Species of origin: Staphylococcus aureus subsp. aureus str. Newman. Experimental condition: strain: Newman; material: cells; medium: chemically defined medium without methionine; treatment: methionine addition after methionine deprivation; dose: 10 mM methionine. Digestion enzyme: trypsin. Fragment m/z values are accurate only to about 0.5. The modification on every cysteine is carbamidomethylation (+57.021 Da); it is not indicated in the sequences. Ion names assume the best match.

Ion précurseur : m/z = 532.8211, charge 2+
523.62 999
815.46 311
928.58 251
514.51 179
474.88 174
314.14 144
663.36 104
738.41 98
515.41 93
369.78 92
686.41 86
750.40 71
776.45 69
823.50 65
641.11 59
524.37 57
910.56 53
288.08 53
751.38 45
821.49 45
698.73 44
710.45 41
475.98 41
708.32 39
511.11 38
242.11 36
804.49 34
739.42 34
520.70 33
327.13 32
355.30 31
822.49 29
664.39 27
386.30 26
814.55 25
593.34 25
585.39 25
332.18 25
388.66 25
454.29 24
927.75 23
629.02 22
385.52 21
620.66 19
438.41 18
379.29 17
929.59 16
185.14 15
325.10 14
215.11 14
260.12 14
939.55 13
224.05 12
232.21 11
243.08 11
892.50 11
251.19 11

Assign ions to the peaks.
232.21 → b2-H2O
242.11 → y2
355.30 → y3
379.29 → b3
454.29 → y4
523.62 → precursor-H2O^2
585.39 → y5
593.34 → b5-H2O
686.41 → y6
710.45 → b6
815.46 → y7
823.50 → b7
892.50 → b8-H2O
928.58 → y8
929.59 → y8 M+1

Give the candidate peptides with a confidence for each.
K(+8.01)IETMVLSK(+8.01)
ID confidence: 99%
Next best: none in contention

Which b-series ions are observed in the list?
b3, b6 and b7.

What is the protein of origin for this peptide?
Pur operon repressor (purR, A0A0H3KB19), residues 182 to 190.

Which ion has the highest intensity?
What appears at m/z 523.62 is precursor-H2O^2, namely the whole peptide after loss of water.

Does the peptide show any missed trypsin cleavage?
No site was missed.